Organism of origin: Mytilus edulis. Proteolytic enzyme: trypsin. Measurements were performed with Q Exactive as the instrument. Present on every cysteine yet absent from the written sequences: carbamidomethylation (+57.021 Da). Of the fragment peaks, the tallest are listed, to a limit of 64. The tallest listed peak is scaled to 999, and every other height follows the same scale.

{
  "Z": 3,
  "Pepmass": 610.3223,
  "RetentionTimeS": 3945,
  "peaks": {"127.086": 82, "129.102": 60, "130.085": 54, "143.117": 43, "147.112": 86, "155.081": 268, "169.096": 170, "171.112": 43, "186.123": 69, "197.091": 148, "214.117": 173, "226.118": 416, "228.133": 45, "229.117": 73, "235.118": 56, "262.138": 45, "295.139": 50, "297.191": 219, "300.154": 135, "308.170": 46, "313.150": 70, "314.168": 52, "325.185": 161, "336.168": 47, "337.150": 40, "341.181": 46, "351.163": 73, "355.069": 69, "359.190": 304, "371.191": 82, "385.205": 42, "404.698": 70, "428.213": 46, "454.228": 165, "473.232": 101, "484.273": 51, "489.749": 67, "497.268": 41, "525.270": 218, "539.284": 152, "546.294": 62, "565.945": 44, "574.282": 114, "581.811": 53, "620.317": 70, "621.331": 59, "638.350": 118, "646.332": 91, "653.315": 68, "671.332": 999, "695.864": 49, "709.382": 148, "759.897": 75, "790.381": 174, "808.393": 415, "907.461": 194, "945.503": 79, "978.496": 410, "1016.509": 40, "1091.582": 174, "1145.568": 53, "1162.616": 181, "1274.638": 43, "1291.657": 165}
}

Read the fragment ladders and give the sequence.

Precursor m/z 610.3223, charge 3+, neutral mass 1827.945 Da.

y series, reading in from the C-terminus, initial value water plus a proton (19.018):
y1 147.112: +128.094 = K
y2 262.138: +115.026 = D
y3 359.190: +97.052 = P
y4 473.232: +114.042 = N
y5 574.282: +101.050 = T
y6 671.332: +97.050 = P
y7 808.393: +137.061 = H
y8 907.461: +99.068 = V
y9 978.496: +71.035 = A
y10 1091.582: +113.086 = L/I
y11 1162.616: +71.034 = A
y12 1291.657: +129.041 = E
Whole peptide (MH+) minus the last y ion: 537.30 = an open gap

These steps get as far as [537.30 Da]EALAVHPTNPDK, leaving the gaps open. Mass does not tell L from I, so L stands for either.

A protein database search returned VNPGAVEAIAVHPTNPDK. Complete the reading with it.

Gap 537.30 -> VNPGAV (537.291)
The peptide's calculated mass is 1827.948 Da.

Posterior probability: 99%
Marked peaks: 127.086 int(PG-CO), 129.102 y1-H2O, 130.085 y1-NH3, 143.117 int(AV-CO), 147.112 y1, 155.081 int(PG), 171.112 int(AV), 186.123 a2, 197.091 b2-NH3, 214.117 b2, 226.118 int(PGA), 228.133 int(GAV), 229.117 int(VE), 235.118 int(HP), 262.138 y2, 295.139 int(PTN-H2O), 300.154 int(AVE), 308.170 int(AVH), 313.150 int(PTN), 314.168 int(EAI), 325.185 int(PGAV), 336.168 y6++, 341.181 y3-H2O, 351.163 b4-NH3, 359.190 y3, 371.191 int(AVEA), 385.205 int(EAIA), 404.698 y7++, 454.228 y8++, 473.232 y4, 489.749 y9++, 539.284 y16+++, 546.294 y10++, 574.282 y5, 581.811 y11++, 646.332 y12++, 671.332 y6, 695.864 y13++, 759.897 y15++, 790.381 y7-H2O, 808.393 y7, 907.461 y8, 978.496 y9, 1091.582 y10, 1162.616 y11, 1274.638 y12-NH3, 1291.657 y12